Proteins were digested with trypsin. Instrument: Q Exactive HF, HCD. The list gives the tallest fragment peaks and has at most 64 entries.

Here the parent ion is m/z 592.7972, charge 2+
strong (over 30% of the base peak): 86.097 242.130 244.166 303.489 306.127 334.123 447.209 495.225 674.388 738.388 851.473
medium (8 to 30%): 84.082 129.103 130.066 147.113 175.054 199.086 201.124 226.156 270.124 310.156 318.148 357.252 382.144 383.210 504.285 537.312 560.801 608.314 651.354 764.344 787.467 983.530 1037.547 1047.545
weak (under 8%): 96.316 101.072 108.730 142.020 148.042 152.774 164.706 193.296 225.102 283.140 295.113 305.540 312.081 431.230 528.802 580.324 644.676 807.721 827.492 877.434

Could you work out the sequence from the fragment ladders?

The precursor has m/z 592.7972 and charge 2+, which gives a neutral mass of 1183.580 Da.

The y series goes from the C-terminus, and its starting value is water plus a proton (19.018):
y1 147.113: +128.095 = K
y2 244.166: +97.053 = P
y3 357.252: +113.086 = L/I
y4 504.285: +147.033 = M(+15.99)
y5 651.354: +147.069 = F
y6 738.388: +87.034 = S
y7 851.473: +113.085 = L/I
y8 1037.547: +186.074 = W
MH+ exceeds the last y ion by 147.04, corresponding to M(+15.99)

The b ladder begins at 1.007 (a proton) and is read from the N-terminus:
b2 334.123: +333.116 = possibly M(+15.99) + W
b3 447.209: +113.086 = L/I

With a calculated mass of 1183.577 Da, M[Oxidation]WISFM[Oxidation]IPK is the matched peptide. Caveat: nothing in these steps tells L from I.

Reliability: confident, 99%
Matched peaks:
84.082: immonium K-NH3
86.097: immonium L/I
129.103: y_1-H2O
147.113: y_1
201.124: IS internal
226.156: y_2-H2O
244.166: y_2
270.124: b_2-CH4SO
295.113: FM[Oxidation] internal
306.127: a_2
334.123: b_2
357.252: y_3
382.144: SFM[Oxidation] internal
383.210: b_3-CH4SO
447.209: b_3
495.225: ISFM[Oxidation] internal
504.285: y_4
560.801: precursor-CH4SO 2+
651.354: y_5
674.388: y_6-CH4SO
738.388: y_6
764.344: b_6-CH4SO
851.473: y_7
877.434: b_7-CH4SO
1037.547: y_8